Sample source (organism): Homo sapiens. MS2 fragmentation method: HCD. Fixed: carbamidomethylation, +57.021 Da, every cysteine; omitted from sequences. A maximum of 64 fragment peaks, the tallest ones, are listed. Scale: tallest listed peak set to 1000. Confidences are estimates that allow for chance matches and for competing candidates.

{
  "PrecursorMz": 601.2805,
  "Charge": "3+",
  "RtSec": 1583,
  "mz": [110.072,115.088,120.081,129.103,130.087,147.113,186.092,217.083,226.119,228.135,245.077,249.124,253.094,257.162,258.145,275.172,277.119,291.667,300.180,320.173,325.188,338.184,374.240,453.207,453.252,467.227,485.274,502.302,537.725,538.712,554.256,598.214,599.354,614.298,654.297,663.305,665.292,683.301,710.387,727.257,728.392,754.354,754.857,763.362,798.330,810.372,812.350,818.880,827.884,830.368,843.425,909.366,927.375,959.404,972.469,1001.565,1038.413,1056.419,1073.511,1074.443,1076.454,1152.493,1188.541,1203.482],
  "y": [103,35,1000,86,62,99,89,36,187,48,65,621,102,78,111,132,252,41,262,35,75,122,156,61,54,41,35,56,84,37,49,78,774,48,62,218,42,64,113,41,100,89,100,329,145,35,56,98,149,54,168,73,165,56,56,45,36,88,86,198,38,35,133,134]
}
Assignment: FESLHDTEDEPQVQK
Probability: 99%
Next best: none close
Elemental formula: C77H116N20O30 | Calculated mass: 1800.8166 Da | Error: +1.7 ppm | Intensity explained: 86% | Cleavages seen: 13 of 14 | Source protein: Mitogen-activated protein kinase 12 (MAPK12, P53778) | Organism: Homo sapiens | Stretches of unproven order: S3-L4
Ion assignments: 110.072 = imm H | 120.081 = imm F | 129.103 = y1-18 | 130.087 = y1-17 | 147.113 = y1 | 217.083 = int(ES) | 226.119 = int(PQ) | 228.135 = int(QV) | 245.077 = int(ED) | 249.124 = a2 | 253.094 = int(HD) | 257.162 = y2-18 | 258.145 = y2-17 | 275.172 = y2 | 277.119 = b2 | 291.667 = y5-17^2 | 300.180 = y5^2 | 320.173 = int(SLH-18) | 325.188 = int(PQV) | 338.184 = int(SLH) | 374.240 = y3 | 467.227 = int(ESLH) | 485.274 = y4-17 | 502.302 = y4 | 537.725 = b9^2 | 599.354 = y5 | 614.298 = b5 | 654.297 = y11-18^2 | 663.305 = y11^2 | 710.387 = y6-18 | 728.392 = y6 | 754.354 = y13-18^2 | 754.857 = y13-17^2 | 763.362 = y13^2 | 812.350 = b7-18 | 818.880 = y14-18^2 | 827.884 = y14^2 | 830.368 = b7 | 843.425 = y7 | 959.404 = b8 | 972.469 = y8 | 1056.419 = b9-18 | 1073.511 = y9 | 1074.443 = b9 | 1188.541 = y10 | 1203.482 = b10